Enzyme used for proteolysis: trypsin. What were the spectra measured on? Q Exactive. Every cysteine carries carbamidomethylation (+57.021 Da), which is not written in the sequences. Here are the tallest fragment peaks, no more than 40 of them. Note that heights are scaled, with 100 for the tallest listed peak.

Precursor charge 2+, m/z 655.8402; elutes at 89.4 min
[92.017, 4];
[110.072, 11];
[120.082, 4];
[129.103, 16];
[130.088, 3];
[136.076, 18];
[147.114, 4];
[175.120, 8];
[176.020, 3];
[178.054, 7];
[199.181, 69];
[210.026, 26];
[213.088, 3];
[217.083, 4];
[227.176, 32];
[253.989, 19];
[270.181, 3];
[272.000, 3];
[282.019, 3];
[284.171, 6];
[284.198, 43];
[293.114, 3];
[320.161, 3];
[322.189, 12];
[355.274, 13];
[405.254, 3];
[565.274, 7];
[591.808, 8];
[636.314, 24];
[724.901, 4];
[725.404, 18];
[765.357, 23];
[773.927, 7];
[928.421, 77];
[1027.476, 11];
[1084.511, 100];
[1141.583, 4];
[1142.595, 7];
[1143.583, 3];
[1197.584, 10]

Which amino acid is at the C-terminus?
R (arginine).

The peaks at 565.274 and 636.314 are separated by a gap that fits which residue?
The gap is 71.040, which matches alanine (A), residue mass 71.037.

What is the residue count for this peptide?
Length: 11 residues.

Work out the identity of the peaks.
y1 175.120, y2 322.189, y4 565.274, y5 636.314, y6 765.357, y7 928.421, y9 1084.511, y10 1197.584, b2 227.176, b3 284.198, a2 199.181, int. LGV 270.181, int. YE 293.114, int. GVY 320.161, imm. F 120.082, imm. Y 136.076

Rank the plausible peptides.
* ILGVYEANEFR, probability 99%

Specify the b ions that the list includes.
b2 and b3.

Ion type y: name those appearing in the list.
y1, y2, y4, y5, y6, y7, y9 and y10.

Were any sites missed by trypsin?
Missed sites: 0.

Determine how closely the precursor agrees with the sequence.
The m/z calculates to 655.8406, so the error is -0.6 ppm.